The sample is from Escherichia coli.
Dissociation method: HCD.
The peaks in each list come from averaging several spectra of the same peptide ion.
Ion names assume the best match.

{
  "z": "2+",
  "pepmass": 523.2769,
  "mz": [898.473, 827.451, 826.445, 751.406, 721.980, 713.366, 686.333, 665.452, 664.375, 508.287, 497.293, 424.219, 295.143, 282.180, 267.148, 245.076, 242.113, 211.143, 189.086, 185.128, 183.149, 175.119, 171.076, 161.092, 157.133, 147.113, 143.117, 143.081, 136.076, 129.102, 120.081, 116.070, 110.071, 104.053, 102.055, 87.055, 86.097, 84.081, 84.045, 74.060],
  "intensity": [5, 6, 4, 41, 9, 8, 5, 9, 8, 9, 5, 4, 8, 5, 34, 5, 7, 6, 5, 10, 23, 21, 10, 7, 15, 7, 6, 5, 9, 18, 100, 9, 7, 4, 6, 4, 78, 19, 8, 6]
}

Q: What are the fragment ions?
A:
175.119: y1
508.287: y4
664.375: y6
751.406: y7
898.473: y8
295.143: b2
267.148: a2
86.097: imm. L/I
120.081: imm. F
136.076: imm. Y

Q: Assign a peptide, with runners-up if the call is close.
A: FFSGVYGLR
Certainty: 0.99

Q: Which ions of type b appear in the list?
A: b2.